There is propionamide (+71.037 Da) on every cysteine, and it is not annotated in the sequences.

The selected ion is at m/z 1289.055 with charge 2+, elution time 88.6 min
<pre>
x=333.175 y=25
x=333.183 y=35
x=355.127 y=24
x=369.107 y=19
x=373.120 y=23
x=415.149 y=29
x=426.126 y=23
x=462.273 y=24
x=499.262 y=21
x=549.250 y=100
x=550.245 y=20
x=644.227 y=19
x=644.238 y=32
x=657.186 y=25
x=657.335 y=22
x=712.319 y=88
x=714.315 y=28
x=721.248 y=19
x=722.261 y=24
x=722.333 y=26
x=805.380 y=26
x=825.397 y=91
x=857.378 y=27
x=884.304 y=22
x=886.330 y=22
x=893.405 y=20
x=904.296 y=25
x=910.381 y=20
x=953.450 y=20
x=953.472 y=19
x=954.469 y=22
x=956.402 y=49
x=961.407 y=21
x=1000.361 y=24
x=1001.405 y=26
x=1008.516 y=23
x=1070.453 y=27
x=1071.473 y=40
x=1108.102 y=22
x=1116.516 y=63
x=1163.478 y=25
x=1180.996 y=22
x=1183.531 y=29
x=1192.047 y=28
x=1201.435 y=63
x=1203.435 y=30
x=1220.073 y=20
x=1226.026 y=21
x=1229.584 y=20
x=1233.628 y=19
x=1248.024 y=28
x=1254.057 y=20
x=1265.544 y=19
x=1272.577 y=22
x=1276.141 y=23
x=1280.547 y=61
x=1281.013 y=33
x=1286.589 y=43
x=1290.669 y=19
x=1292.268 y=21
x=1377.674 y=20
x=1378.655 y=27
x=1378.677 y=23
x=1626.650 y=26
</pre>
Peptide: ESCSENYTTDFIYQLYSEEGK
Confidence in the match: 0.99
Chemical formula: C112H161N25O43S
Share of listed intensity explained: 33%
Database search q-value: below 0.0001
From protein: ATP-dependent 6-phosphofructokinase, platelet type (PFKP, Q01813)
Residues: 639-659
Protein's organism: Homo sapiens
Measured neutral mass: 2576.095 Da
Peptide ends: one end was not made by the enzyme
Order not shown by the fragments: E1-S2, C3-N6, T8-D10, S17-E18, E19-K21
Interpreted peaks:
mz,ion
333.175,y3
373.120,b3-H2O
549.250,y5
712.319,y6
721.248,b6
825.397,y7
884.304,b7
953.450,y8
1116.516,y9
1180.996,y19²⁺
1201.435,b10
1229.584,y10
1280.547,precursor-NH3²⁺

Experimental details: The sample is from Homo sapiens. Recorded for this sample: material: cerebral cortex; clinical group: chronic traumatic encephalopathy; extract: sarkosyl-insoluble fraction. Proteolysis was carried out with trypsin. Instrument | timsTOF Pro.